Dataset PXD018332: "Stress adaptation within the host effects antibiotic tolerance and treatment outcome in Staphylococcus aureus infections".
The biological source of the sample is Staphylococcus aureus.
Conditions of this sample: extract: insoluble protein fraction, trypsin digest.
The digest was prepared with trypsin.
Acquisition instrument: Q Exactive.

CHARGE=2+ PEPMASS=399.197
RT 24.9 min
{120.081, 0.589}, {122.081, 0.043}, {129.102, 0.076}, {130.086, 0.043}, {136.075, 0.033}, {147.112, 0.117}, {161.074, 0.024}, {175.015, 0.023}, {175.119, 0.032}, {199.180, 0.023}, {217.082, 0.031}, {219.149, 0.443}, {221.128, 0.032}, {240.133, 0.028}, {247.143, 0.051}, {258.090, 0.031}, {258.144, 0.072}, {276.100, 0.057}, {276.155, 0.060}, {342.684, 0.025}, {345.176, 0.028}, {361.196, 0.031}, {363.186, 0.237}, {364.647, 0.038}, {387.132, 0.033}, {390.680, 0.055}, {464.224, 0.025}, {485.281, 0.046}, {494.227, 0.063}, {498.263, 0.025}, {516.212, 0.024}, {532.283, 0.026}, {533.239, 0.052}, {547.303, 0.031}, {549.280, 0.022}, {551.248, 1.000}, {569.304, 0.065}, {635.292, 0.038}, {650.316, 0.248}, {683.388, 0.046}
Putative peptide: FVGMSEK
Reliability: 99%
Mods: none; Chemical formula: C35H56N8O11S; Calculated mass: 796.3789 Da; Share of listed intensity explained: 82%; Observed mass: 796.379 Da; Residues whose order the peaks leave open: none
Interpreted peaks:
{120.081, 0.589} Imm-F, {122.081, 0.043} unassigned, {129.102, 0.076} y1-H2O, {130.086, 0.043} y1-NH3, {136.075, 0.033} unassigned, {147.112, 0.117} y1, {161.074, 0.024} unassigned, {175.015, 0.023} unassigned, {175.119, 0.032} unassigned, {199.180, 0.023} unassigned, {217.082, 0.031} int SE, {219.149, 0.443} a2, {221.128, 0.032} unassigned, {240.133, 0.028} unassigned, {247.143, 0.051} b2, {258.090, 0.031} int GMS-H2O, {258.144, 0.072} y2-H2O, {276.100, 0.057} int GMS, {276.155, 0.060} y2, {342.684, 0.025} unassigned, {345.176, 0.028} y3-H2O, {361.196, 0.031} unassigned, {363.186, 0.237} y3, {364.647, 0.038} unassigned, {387.132, 0.033} unassigned, {390.680, 0.055} p-NH3^2+, {464.224, 0.025} unassigned, {485.281, 0.046} unassigned, {494.227, 0.063} y4, {498.263, 0.025} unassigned, {516.212, 0.024} unassigned, {532.283, 0.026} unassigned, {533.239, 0.052} y5-H2O, {547.303, 0.031} unassigned, {549.280, 0.022} unassigned, {551.248, 1.000} y5, {569.304, 0.065} unassigned, {635.292, 0.038} unassigned, {650.316, 0.248} y6, {683.388, 0.046} unassigned